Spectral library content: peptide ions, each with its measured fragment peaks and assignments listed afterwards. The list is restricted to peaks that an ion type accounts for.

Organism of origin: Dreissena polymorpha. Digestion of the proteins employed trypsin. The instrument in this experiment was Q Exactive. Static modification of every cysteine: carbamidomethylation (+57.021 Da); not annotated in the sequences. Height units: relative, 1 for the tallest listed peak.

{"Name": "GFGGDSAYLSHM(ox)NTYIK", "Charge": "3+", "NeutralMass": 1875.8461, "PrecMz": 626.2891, "masses": [129.102,130.086,136.076,147.113,177.102,205.097,260.197,322.141,638.354,722.353,737.296,836.884,922.444,937.421,945.479,1009.487,1058.562,1122.570,1221.629], "heights": [0.20,0.10,0.18,0.17,1.00,0.18,0.10,0.05,0.05,0.05,0.08,0.08,0.05,0.10,0.14,0.16,0.09,0.06,0.06], "ann": ["y1-H2O","y1-NH3","Imm-Y","y1","a2","b2","y2","internal SAY","y5","y12²⁺","b8-H2O","y15²⁺","y7","b10-H2O","y8-CH4SO","y8","y9-CH4SO","y9","y10-CH4SO"]}
Confidence: 0.99

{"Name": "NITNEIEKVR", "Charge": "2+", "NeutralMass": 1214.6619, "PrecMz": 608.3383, "masses": [84.045,84.081,86.097,87.056,102.055,175.119,187.143,198.087,200.139,211.107,215.139,216.098,228.134,243.133,244.093,274.187,311.171,312.155,329.180,345.140,402.283,444.249,485.767,486.262,494.773,531.326,551.314,572.270,599.329,599.825,644.409,773.450,870.468,887.495,971.514,988.540], "heights": [0.04,0.07,0.31,0.03,0.02,0.15,0.01,0.01,1.00,0.02,0.02,0.06,0.23,0.01,0.01,0.06,0.02,0.01,0.06,0.05,0.09,0.02,0.02,0.05,0.15,0.11,0.04,0.03,0.01,0.05,0.17,0.13,0.06,0.27,0.13,0.82], "ann": ["Imm-E-H2O","Imm-K-NH3","Imm-L/I","a1","Imm-E","y1","internal IT-CO","internal TN-H2O","a2","b2-NH3","internal IT","internal TN","b2","internal EI","internal NE","y2","b3-H2O","b3-NH3","b3","internal TNE","y3","y7²⁺","y8-H2O²⁺","y8-NH3²⁺","y8²⁺","y4","y9²⁺","b5","parent-H2O²⁺","parent-NH3²⁺","y5","y6","y7-NH3","y7","y8-NH3","y8"]}
Confidence: 0.99

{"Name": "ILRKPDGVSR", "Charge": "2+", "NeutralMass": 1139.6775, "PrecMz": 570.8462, "masses": [84.081,86.097,112.087,175.119,199.179,227.175,383.274,418.240,449.244,561.840,630.319,723.451,758.416], "heights": [0.67,0.51,0.15,0.53,0.09,0.08,0.26,1.00,0.09,0.15,0.32,0.71,0.27], "ann": ["Imm-K-NH3","Imm-L/I","Imm-R-NH3","y1","a2","b2","b3","y4","y8-NH3²⁺","parent-H2O²⁺","y6","b6","y7"]}
Confidence: 0.98